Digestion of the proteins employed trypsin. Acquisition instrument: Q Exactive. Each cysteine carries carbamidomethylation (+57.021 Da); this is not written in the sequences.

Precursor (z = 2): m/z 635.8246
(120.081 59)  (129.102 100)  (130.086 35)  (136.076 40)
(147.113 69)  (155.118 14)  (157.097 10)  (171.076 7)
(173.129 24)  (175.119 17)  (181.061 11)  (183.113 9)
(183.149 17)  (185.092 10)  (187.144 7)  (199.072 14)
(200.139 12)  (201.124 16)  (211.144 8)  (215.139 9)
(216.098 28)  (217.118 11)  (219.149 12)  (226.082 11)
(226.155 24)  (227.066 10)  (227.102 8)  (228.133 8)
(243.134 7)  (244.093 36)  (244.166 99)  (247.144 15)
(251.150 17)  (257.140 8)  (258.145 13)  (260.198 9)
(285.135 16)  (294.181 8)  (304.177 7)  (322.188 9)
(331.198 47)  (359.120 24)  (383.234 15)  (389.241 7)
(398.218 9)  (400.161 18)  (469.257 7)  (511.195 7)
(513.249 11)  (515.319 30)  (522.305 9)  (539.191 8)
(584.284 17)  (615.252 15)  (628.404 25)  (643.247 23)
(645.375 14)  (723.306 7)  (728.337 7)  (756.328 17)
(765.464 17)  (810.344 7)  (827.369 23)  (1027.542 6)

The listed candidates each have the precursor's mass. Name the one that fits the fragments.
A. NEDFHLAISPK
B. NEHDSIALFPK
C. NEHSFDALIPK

Answer: A
Matching b and y ions: 12 for A, 4 for B and 5 for C.

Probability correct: 99%
Matched peaks: 129.102: y1-H2O | 244.166: y2 | 147.113: y1 | 120.081: imm(F) | 331.198: y3 | 244.093: b2 | 130.086: y1-NH3 | 515.319: y5 | 216.098: a2 | 628.404: y6 | 359.120: b3 | 226.155: y2-H2O | 173.129: int(IS-CO) | 827.369: b7 | 643.247: b5 | 400.161: int(DFH) | 756.328: b6 | 251.150: int(HL) | 765.464: y7 | 201.124: int(IS) | 285.135: int(FH) | 383.234: y7^2 | 615.252: a5 | 226.082: b2-H2O | 513.249: int(DFHL) | 185.092: int(SP) | 157.097: int(SP-CO) | 227.066: b2-NH3 | 183.113: int(IS-H2O) | 398.218: int(FHL) | 322.188: int(HLA) | 257.140: int(FH-CO) | 728.337: a6 | 469.257: int(FHLA) | 810.344: b7-NH3